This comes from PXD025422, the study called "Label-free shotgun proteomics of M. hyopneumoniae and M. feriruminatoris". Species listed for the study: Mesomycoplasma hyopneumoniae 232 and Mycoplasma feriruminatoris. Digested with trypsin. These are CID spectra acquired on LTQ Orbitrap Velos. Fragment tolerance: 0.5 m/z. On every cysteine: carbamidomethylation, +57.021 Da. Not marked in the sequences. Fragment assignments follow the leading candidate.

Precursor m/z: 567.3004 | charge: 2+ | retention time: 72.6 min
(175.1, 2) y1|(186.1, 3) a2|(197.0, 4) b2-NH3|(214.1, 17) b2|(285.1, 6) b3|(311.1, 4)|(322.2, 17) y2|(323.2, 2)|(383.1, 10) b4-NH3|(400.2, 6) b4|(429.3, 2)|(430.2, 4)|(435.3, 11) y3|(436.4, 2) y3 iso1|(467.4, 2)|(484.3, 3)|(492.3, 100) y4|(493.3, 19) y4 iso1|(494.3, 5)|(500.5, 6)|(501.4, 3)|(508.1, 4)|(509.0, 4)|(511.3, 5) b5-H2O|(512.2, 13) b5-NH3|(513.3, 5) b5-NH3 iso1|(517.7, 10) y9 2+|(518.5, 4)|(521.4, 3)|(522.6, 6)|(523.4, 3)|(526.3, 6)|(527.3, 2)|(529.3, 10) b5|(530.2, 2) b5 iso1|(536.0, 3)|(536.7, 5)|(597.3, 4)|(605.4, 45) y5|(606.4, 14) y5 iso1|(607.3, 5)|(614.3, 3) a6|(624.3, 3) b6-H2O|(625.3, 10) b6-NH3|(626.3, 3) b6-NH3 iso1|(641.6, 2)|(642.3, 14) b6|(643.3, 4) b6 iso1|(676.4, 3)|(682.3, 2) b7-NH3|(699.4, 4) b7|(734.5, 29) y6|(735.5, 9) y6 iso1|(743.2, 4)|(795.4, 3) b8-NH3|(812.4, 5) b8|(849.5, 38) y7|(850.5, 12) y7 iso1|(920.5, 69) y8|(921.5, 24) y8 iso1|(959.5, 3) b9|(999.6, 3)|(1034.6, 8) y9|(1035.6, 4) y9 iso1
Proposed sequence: VNADEIGLFR [secure]
Molecular formula: C50H80N14O16
Precursor mass error: -1.3 ppm
Backbone bonds with an ion: 9 of 9
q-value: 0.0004
Protein: Phosphoenolpyruvate-protein phosphotransferase (ptsI, Q600I5)
Precursor neutral mass: 1132.586 Da